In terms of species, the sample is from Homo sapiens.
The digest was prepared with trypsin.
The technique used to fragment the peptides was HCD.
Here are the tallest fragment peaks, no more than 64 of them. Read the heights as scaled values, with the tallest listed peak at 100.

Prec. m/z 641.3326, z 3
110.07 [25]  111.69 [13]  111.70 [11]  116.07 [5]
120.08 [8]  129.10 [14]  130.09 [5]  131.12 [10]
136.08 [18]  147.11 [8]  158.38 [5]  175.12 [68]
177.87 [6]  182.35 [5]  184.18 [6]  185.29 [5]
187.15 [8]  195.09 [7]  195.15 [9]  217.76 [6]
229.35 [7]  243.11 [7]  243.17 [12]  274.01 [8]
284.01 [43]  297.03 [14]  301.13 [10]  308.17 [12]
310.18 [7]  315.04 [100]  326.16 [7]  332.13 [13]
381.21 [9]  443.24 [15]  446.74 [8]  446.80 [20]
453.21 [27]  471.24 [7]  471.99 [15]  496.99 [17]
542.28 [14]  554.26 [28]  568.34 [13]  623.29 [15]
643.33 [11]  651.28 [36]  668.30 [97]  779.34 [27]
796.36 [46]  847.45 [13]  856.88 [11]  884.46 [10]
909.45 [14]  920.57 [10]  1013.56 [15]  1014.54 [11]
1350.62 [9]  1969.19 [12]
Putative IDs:
1. IKLGHYATQ[+0.9840]LQNTYDR [fairly high]
PTMs: deamidation on Q9
Calculated mass: 1920.9694 Da
Matched intensity: 45%
Backbone bonds with an ion: 6 of 15
Protein: Signal transducer and activator of transcription 5B (STAT5B, P51692)
Position in protein: 85-100
Taxon: Homo sapiens
Stretches of unproven order: I1-Q9, Y14-D15
Ions assigned: 175.12 = y1 | 453.21 = y3 | 554.26 = y4 | 668.30 = y5 | 796.36 = y6 | 909.45 = y7 | 1013.56 = b9 | 651.28 = y5-NH3 | 779.34 = y6-NH3 | 195.09 = int(GH) | 243.11 = int(QN) | 301.13 = int(HY) | 308.17 = int(LGH) | 471.24 = int(LGHY) | 110.07 = imm H | 136.08 = imm Y